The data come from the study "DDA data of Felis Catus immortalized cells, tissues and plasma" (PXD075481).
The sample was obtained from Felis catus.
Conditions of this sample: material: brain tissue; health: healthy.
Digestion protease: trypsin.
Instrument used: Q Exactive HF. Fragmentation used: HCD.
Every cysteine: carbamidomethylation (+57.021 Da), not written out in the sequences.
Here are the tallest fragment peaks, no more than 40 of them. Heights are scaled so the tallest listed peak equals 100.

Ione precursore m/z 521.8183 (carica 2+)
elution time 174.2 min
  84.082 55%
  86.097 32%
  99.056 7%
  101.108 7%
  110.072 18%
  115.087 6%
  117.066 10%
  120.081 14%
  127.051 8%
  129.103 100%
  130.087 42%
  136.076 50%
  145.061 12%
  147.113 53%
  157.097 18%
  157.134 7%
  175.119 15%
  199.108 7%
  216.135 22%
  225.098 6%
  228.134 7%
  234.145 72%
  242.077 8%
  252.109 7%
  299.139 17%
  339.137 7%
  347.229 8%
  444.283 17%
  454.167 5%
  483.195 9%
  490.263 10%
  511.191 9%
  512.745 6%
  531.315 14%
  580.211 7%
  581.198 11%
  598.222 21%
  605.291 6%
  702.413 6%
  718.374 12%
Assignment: GVALNQLSLK
Probability correct: 0.98
Chemical formula: C46H83N13O14 | Precursor error: +3.6 ppm | Bonds covered: 5 of 9 | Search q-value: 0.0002 | From protein: Argininosuccinate lyase (ASL, A0ABI7XXS6) | Location: 402-411 | Taxon: Felis catus | Observed mass: 1041.622 Da
Identified fragments: 129.103 [a(2)] | 84.082 [imm. K-NH3] | 147.113 [y(1)] | 130.087 [y(1)-NH3] | 86.097 [imm. L/I] | 157.097 [b(2)] | 347.229 [y(3)] | 228.134 [b(3)] | 101.108 [imm. K] | 702.413 [y(6)]
Probable second peptide in the scan: GSDNHSPISK/2 at m/z 521.25, with 145.061 [b(2)] | 234.145 [y(2)] | 444.283 [y(4)] | 511.191 [b(5)] | 531.315 [y(5)] | 598.222 [b(6)]